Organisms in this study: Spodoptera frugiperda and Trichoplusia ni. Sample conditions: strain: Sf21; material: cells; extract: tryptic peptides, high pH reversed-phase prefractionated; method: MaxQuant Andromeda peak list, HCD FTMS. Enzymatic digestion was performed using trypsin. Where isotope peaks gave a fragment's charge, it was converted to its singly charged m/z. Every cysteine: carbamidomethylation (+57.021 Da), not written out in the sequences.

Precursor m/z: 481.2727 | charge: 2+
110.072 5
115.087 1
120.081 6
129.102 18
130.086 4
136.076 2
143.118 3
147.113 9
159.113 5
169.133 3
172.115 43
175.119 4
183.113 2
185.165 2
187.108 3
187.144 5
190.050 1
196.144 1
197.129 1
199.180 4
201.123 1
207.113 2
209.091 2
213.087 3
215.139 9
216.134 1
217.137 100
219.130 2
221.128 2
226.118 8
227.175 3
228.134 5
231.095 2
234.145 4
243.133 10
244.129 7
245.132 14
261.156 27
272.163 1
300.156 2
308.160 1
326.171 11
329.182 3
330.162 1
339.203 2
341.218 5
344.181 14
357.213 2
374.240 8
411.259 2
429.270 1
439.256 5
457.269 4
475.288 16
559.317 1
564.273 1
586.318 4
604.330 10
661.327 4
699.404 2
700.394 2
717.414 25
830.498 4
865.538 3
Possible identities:
  MILETLNK (prob. 0.99)
Modifications: none
Molecular formula: C42H76N10O13S
Monoisotopic mass: 960.5314 Da
Explained intensity: 71%
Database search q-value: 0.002
Observed mass: 960.531 Da
Fragment matches:
110.072 5 ?
115.087 1 ?
120.081 6 ?
129.102 18 y1-H2O
130.086 4 y1-NH3
136.076 2 ?
143.118 3 ?
147.113 9 y1
159.113 5 ?
169.133 3 ?
172.115 43 ?
175.119 4 ?
183.113 2 ?
185.165 2 ?
187.108 3 ?
187.144 5 internal-TL-CO
190.050 1 ?
196.144 1 ?
197.129 1 internal-TL-H2O
199.180 4 internal-IL-CO
201.123 1 ?
207.113 2 ?
209.091 2 ?
213.087 3 internal-ET-H2O
215.139 9 internal-TL
216.134 1 ?
217.137 100 a2
219.130 2 ?
221.128 2 ?
226.118 8 ?
227.175 3 internal-IL
228.134 5 internal-LN
231.095 2 internal-ET
234.145 4 ?
243.133 10 internal-LE
244.129 7 y2-NH3
245.132 14 b2
261.156 27 y2
272.163 1 ?
300.156 2 ?
308.160 1 ?
326.171 11 internal-LET-H2O
329.182 3 internal-TLN
330.162 1 ?
339.203 2 ?
341.218 5 ?
344.181 14 internal-LET
357.213 2 y3-NH3
374.240 8 y3
411.259 2 ?
429.270 1 ?
439.256 5 ?
457.269 4 internal-ILET
475.288 16 y4
559.317 1 ?
564.273 1 ?
586.318 4 y5-H2O
604.330 10 y5
661.327 4 ?
699.404 2 y6-H2O
700.394 2 y6-NH3
717.414 25 y6
830.498 4 y7
865.538 3 ?